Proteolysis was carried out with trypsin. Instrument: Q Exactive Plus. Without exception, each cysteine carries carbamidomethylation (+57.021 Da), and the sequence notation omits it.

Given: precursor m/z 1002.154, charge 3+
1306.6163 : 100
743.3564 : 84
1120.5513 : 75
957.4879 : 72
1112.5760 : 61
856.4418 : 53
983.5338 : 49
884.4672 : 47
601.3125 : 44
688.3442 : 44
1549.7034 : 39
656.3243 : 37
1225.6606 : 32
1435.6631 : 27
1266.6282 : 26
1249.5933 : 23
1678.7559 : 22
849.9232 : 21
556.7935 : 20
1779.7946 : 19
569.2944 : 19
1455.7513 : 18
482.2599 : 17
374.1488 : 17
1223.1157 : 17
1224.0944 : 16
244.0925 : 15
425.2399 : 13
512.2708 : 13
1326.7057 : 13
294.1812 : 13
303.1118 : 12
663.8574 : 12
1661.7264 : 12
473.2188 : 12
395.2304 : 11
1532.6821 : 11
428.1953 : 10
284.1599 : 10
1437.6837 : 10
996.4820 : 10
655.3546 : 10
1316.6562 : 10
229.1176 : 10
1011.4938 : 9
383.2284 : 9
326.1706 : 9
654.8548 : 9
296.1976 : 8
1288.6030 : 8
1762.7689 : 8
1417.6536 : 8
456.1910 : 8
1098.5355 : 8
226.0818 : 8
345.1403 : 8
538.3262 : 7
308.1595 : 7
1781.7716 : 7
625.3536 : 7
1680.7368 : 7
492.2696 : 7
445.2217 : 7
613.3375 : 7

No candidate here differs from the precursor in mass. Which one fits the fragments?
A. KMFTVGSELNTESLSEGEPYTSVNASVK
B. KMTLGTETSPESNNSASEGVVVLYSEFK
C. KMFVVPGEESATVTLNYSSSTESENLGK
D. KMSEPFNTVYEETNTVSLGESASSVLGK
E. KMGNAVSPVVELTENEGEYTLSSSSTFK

Which one? E, KMGNAVSPVVELTENEGEYTLSSSSTFK. Count the b and y ions that match: 0 for A, 1 for B, 1 for C, 0 for D and 28 for E.

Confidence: 0.99
Fragment assignments:
| m/z | ion |
|---|---|
| 226.0818 | internal EN-H2O |
| 229.1176 | internal VE |
| 244.0925 | internal EN |
| 284.1599 | internal VSP |
| 294.1812 | y2 |
| 296.1976 | internal PVV |
| 303.1118 | internal MGN |
| 345.1403 | internal TEN |
| 374.1488 | internal MGNA |
| 383.2284 | internal VSPV |
| 395.2304 | y3 |
| 425.2399 | internal PVVE |
| 482.2599 | y4 |
| 492.2696 | b10²⁺ |
| 538.3262 | internal PVVEL |
| 556.7935 | b11²⁺ |
| 569.2944 | y5 |
| 601.3125 | b6 |
| 613.3375 | b12²⁺ |
| 654.8548 | b13-H2O²⁺ |
| 655.3546 | b13-H2O²⁺+i |
| 656.3243 | y6 |
| 663.8574 | b13²⁺ |
| 688.3442 | b7 |
| 743.3564 | y7 |
| 849.9232 | b16²⁺ |
| 856.4418 | y8 |
| 884.4672 | b9 |
| 957.4879 | y9 |
| 983.5338 | b10 |
| 996.4820 | precursor-NH3³⁺ |
| 1112.5760 | b11 |
| 1120.5513 | y10 |
| 1225.6606 | b12 |
| 1249.5933 | y11 |
| 1288.6030 | y12-H2O |
| 1306.6163 | y12 |
| 1326.7057 | b13 |
| 1417.6536 | y13-H2O |
| 1435.6631 | y13 |
| 1455.7513 | b14 |
| 1532.6821 | y14-NH3 |
| 1549.7034 | y14 |
| 1661.7264 | y15-NH3 |
| 1678.7559 | y15 |
| 1762.7689 | y16-NH3 |
| 1779.7946 | y16 |